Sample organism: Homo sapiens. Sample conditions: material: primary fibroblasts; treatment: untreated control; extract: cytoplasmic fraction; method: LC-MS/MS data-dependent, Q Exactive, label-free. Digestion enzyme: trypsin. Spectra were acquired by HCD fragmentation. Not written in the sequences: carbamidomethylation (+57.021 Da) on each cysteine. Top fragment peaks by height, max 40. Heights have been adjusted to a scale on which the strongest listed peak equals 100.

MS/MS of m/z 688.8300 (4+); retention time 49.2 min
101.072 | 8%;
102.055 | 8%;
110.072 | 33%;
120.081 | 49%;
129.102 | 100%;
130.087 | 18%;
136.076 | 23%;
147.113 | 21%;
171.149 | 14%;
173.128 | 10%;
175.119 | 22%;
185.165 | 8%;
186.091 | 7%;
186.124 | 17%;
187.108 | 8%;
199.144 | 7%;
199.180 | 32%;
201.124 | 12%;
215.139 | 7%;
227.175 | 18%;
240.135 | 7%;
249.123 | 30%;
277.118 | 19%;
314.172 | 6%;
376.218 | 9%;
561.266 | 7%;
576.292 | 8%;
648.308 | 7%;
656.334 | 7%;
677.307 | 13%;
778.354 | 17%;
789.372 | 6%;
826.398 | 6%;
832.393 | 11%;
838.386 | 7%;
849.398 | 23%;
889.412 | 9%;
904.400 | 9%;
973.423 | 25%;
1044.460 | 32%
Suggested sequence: FELGKLM(+15.99)ELHGEGSSSGKATGDETGAK 90%
Modifications: oxidation on M7
Intensity explained: 55%
Protein: Small ribosomal subunit protein eS1 (RPS3A, P61247)
Position in protein: 223-249
Species: Homo sapiens
Order not shown by the fragments: F1-E2, L3-L9, H10-G13, S16-K18, G21-E23, T24-A26
Annotation: 129.102 is y1-H2O, 120.081 is imm F, 110.072 is imm H, 249.123 is a2, 849.398 is y9, 147.113 is y1, 277.118 is b2, 130.087 is y1-NH3, 778.354 is y8, 677.307 is y7, 201.124 is y2-NH3, 376.218 is y4, 102.055 is imm E, 648.308 is y14++, 561.266 is y12++, 838.386 is y18++